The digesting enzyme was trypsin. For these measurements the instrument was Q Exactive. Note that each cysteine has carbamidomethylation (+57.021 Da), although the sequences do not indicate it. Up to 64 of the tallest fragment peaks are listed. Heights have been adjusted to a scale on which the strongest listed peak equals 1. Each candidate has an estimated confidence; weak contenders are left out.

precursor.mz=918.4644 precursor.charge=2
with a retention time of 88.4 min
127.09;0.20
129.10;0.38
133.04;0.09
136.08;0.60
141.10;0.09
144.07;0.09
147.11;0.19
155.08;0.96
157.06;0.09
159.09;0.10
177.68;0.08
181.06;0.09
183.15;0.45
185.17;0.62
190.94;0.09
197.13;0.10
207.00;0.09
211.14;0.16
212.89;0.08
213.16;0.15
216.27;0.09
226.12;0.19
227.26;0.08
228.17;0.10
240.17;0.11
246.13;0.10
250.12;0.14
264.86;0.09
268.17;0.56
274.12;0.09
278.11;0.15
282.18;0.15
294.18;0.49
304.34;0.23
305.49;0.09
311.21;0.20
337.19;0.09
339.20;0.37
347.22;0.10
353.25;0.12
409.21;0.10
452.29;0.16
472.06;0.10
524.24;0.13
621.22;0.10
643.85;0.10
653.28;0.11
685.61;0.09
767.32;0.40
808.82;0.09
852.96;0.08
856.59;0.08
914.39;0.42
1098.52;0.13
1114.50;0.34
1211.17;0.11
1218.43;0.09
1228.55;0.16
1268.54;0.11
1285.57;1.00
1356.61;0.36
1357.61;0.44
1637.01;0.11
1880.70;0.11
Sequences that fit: {"VLGPLAGNSLFNEDDFK": "99%"}
Bonds covered: 12 of 16; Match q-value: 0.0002; Precursor neutral mass: 1834.914 Da; Stretches of unproven order: V1-L2, G3-L5, S9-L10
Identified fragments:
* 147.11 = y(1)
* 294.18 = y(2)
* 409.21 = y(3)
* 524.24 = y(4)
* 653.28 = y(5)
* 767.32 = y(6)
* 914.39 = y(7)
* 1114.50 = y(9)
* 1228.55 = y(10)
* 1285.57 = y(11)
* 1356.61 = y(12)
* 213.16 = b(2)
* 129.10 = y(1)-H2O
* 1268.54 = y(11)-NH3
* 185.17 = a(2)
* 268.17 = int(LGP)
* 282.18 = int(PLA)
* 339.20 = int(GPLA)
* 1357.61 = y(12) iso1